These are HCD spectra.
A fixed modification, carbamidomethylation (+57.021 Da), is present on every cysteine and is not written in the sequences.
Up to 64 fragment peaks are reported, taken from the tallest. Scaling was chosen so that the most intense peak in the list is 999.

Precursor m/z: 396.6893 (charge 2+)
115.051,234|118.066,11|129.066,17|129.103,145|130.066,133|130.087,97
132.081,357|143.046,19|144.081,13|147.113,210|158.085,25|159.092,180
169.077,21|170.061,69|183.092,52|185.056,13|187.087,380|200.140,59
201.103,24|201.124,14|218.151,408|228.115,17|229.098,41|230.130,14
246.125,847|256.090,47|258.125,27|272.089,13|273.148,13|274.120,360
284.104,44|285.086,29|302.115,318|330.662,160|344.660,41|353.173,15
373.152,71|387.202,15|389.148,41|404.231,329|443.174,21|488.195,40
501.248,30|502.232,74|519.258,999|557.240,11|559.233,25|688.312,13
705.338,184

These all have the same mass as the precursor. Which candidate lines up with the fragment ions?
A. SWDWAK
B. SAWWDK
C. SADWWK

Option A: SWDWAK.

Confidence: very strong
Interpreted peaks: y4 at 519.258, a2 at 246.125, y2 at 218.151, b2 at 274.120, y3 at 404.231, WD internal at 302.115, y1 at 147.113, y5 at 705.338, imm W at 159.092, y1-H2O at 129.103, y1-NH3 at 130.087, y4-NH3 at 502.232, DWA internal at 373.152, y2-H2O at 200.140, b3 at 389.148, y5-NH3 2+ at 344.660, WDW internal at 488.195, y4-H2O at 501.248, WA internal at 258.125, WDWA internal at 559.233, y3-NH3 at 387.202, y5 2+ at 353.173, WA-CO internal at 230.130, y2-NH3 at 201.124, y5-NH3 at 688.312